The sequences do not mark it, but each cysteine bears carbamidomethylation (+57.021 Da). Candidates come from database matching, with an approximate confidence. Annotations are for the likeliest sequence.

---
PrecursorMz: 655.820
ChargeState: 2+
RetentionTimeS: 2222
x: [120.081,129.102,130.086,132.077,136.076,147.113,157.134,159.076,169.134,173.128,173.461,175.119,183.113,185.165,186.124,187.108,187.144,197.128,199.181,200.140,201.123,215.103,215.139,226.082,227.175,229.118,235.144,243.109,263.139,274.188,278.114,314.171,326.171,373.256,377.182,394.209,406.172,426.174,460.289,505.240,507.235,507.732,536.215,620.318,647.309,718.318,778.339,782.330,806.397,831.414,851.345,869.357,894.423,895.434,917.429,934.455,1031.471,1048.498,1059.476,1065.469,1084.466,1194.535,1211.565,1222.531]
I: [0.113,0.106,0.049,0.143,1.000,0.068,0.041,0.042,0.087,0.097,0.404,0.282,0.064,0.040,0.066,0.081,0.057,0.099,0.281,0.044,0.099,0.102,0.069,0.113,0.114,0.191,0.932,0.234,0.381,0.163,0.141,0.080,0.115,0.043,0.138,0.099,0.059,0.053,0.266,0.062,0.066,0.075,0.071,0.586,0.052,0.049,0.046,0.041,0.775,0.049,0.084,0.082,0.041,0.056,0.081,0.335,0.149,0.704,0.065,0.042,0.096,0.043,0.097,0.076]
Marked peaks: 175.119 y1 +R, 274.188 y2 +V, 373.256 y3 +V, 460.289 y4 +S, 620.318 y5 +C, 806.397 y6 +W, 934.455 y7 +Q, 1048.498 y8 +N, 1211.565 y9 +Y, 263.139 b2 +VY, 377.182 b3 +N, 505.240 b4 +Q, 851.345 b6 +WC, 917.429 y7-NH3, 1031.471 y8-NH3, 1194.535 y9-NH3, 235.144 a2, 647.309 precursor-NH3^2, 187.108 int SV, 243.109 int NQ, 278.114 int YN, 406.172 int YNQ, 136.076 immonium Y
Putative peptide: VYNQWCSVVR (99%)
Mods: only the fixed ones; Monoisotopic mass: 1309.6237 Da; Intensity explained: 64%; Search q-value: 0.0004; Measured neutral mass: 1309.625 Da

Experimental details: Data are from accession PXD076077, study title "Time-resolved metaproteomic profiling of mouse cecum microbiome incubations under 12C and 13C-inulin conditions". The digesting enzyme was trypsin. Instrument used: Orbitrap Fusion. Fragmentation used: HCD.